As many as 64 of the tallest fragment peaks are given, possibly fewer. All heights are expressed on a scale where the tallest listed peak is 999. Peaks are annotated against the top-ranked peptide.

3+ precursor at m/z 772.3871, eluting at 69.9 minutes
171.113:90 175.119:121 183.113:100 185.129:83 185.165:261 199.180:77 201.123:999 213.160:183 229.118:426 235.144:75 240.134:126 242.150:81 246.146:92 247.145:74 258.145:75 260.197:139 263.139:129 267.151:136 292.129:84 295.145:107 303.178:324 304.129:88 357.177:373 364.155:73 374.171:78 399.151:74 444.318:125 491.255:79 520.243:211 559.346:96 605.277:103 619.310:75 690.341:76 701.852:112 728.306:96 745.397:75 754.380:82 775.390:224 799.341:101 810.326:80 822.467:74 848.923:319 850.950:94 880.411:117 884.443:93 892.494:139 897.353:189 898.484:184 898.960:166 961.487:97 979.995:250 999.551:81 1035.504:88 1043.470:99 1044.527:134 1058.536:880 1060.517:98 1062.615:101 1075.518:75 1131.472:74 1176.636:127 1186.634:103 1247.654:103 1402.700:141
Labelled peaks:
185.129 int LA
201.123 a2+
229.118 b2+
235.144 int YV-CO
240.134 int EK-H2O
242.150 int LQ
247.145 int VF
258.145 int EK
260.197 y2+
263.139 int YV
267.151 int FF-CO
292.129 int QY
295.145 int FF
357.177 b3+
444.318 y4+
520.243 b4+
559.346 y5+
619.310 b5+
701.852 y13++
775.390 y14++
848.923 y15++
961.487 y9+
979.995 y17++
1035.504 y18-NH3++
1058.536 y10+
1186.634 y11+
1402.700 y13+
Best hit: DLQYVFFSEKPSEADDLAIK (prob. 0.99)
PTMs: none; Molecular formula: C106H159N23O35; Theoretical neutral mass: 2314.1369 Da; Precursor error: +1.1 ppm; Explained intensity: 57%; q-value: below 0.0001; Neutral mass: 2314.139 Da

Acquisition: Material from Maribacter sp. MAR_2009_72 was analysed. Experimental condition: strain: MAR_2009_72 (DSM 29384); material: cells; medium: HaHa_100V with 0.3 g/L casamino acids; treatment: galactose; dose: 2 g/L; time: harvest at OD600 0.25. The sample was digested using trypsin. Setup: Q Exactive HF, HCD.